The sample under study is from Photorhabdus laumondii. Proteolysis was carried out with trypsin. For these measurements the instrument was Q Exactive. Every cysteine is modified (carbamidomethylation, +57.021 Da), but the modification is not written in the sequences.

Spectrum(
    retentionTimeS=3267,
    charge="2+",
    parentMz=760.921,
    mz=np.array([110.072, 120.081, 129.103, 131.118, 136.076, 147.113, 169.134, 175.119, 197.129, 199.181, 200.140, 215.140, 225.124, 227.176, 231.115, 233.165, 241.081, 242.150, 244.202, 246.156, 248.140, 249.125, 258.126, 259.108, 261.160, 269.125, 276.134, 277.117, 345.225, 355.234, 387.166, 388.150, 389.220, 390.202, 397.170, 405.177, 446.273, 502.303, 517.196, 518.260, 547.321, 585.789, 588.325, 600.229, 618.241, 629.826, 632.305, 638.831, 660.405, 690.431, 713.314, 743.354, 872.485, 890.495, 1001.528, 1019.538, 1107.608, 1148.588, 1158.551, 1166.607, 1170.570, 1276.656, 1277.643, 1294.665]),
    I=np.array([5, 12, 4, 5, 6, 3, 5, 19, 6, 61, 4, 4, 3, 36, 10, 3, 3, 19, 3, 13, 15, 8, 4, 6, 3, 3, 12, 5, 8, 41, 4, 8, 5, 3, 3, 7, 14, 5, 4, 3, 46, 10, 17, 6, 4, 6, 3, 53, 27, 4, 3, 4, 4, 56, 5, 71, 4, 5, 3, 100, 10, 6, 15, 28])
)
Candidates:
  LLQFEETITTVAR - 0.99
Molecular formula: C68H113N17O22
Intensity explained: 82%
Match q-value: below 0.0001
Protein's organism: Photorhabdus laumondii
Order not fixed by the main ion series: E6-T7
Annotated peaks:
120.081: immonium F
175.119: y1
197.129: int(TI-H2O)
199.181: a2
215.140: int(TI)
227.176: b2
242.150: int(LQ)
246.156: y2
248.140: int(QF-CO)
249.125: int(FE-CO)
259.108: int(FE-H2O)
276.134: int(QF)
277.117: int(FE)
345.225: y3
355.234: b3
387.166: int(QFE-H2O)
389.220: int(LQF)
405.177: int(QFE)
446.273: y4
502.303: b4
518.260: int(LQFE)
547.321: y5
638.831: y11-H2O(2+)
660.405: y6
872.485: y8-H2O
890.495: y8
1001.528: y9-H2O
1019.538: y9
1148.588: y10-H2O
1166.607: y10
1276.656: y11-H2O
1277.643: y11-NH3
1294.665: y11